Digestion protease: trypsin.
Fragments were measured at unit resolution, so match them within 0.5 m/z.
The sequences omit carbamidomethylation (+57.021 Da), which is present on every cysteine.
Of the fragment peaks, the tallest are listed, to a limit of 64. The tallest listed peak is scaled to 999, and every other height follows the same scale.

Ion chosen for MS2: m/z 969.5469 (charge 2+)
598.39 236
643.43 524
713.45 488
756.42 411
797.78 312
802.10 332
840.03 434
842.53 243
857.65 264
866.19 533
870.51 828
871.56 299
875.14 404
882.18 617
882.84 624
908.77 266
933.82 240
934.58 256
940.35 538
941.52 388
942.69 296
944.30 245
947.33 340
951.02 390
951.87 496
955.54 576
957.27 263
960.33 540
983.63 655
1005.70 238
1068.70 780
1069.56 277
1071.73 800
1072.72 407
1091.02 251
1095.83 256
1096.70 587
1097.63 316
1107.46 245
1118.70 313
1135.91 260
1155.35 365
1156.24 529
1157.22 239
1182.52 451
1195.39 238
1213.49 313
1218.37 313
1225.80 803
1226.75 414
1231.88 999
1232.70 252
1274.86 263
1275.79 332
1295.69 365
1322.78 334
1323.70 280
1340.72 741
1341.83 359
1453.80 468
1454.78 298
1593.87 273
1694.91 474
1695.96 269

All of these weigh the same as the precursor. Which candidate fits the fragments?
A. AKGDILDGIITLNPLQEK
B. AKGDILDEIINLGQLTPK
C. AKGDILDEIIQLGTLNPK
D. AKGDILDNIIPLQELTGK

AKGDILDEIINLGQLTPK, labeled B.

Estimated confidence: very high, 99%
Fragment assignments: 598.39 is b6, 643.43 is y6, 713.45 is b7, 756.42 is y7, 842.53 is b8, 870.51 is y8, 871.56 is y8 13C, 955.54 is b9, 960.33 is prec-H2O^2+, 983.63 is y9, 1068.70 is b10, 1069.56 is b10 13C, 1096.70 is y10, 1097.63 is y10 13C, 1182.52 is b11, 1225.80 is y11, 1226.75 is y11 13C, 1295.69 is b12, 1340.72 is y12, 1341.83 is y12 13C, 1453.80 is y13, 1454.78 is y13 13C, 1593.87 is b15, 1694.91 is b16, 1695.96 is b16 13C